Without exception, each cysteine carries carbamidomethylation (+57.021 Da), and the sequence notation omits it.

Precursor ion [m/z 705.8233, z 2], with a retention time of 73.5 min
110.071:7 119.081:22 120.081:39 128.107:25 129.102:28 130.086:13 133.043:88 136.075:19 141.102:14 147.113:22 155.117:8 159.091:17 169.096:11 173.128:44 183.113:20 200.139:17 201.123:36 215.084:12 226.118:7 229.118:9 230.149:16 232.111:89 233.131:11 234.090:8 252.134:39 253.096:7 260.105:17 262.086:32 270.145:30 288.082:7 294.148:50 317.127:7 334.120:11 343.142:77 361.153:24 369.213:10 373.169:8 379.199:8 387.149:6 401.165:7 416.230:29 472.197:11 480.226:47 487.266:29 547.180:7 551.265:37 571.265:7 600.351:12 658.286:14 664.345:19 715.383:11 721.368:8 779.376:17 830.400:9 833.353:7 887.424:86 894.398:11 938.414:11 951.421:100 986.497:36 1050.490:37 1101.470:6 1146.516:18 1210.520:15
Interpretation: VTCVGDDIAWM[+15.9949]K
P(correct): 99%
Modifications: oxidation on M11
Molecular formula: C60H95N15O20S2
Calculated monoisotopic mass: 1409.6319 Da
Bonds covered: 10 of 11
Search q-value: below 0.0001
Source protein: phosphoenolpyruvate carboxykinase (GTP) (MEDL_62346, A0A8S3VAP4)
Location: 339-350
Residues the ladder does not order: V1-T2
Annotated peaks:
110.071 7 ?
119.081 22 ?
120.081 39 ?
128.107 25 ?
129.102 28 y1-H2O
130.086 13 y1-NH3
133.043 88 imm. C(cam)
136.075 19 ?
141.102 14 ?
147.113 22 y1
155.117 8 ?
159.091 17 imm. W
169.096 11 ?
173.128 44 a2
183.113 20 b2-H2O
200.139 17 ?
201.123 36 b2
215.084 12 ?
226.118 7 ?
229.118 9 ?
230.149 16 y2-CH4SO
232.111 89 ?
233.131 11 ?
234.090 8 ?
252.134 39 ?
253.096 7 ?
260.105 17 ?
262.086 32 ?
270.145 30 ?
288.082 7 internal-GDD
294.148 50 y2
317.127 7 internal-CVG
334.120 11 ?
343.142 77 b3-H2O
361.153 24 b3
369.213 10 ?
373.169 8 ?
379.199 8 ?
387.149 6 internal-VGDD
401.165 7 internal-GDDI
416.230 29 y3-CH4SO
472.197 11 ?
480.226 47 y3
487.266 29 y4-CH4SO
547.180 7 ?
551.265 37 y4
571.265 7 ?
600.351 12 y5-CH4SO
658.286 14 ?
664.345 19 y5
715.383 11 ?
721.368 8 ?
779.376 17 y6
830.400 9 y7-CH4SO
833.353 7 ?
887.424 86 y8-CH4SO
894.398 11 y7
938.414 11 ?
951.421 100 y8
986.497 36 y9-CH4SO
1050.490 37 y9
1101.470 6 ?
1146.516 18 y10-CH4SO
1210.520 15 y10

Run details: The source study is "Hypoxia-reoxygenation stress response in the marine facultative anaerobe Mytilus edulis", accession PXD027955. Sample source (organism): Mytilus edulis. Experimental condition: material: digestive gland mitochondria; extract: phosphoprotein enrichment; treatment: normoxic control. The proteins underwent trypsin digestion. Analysis was carried out on Q Exactive.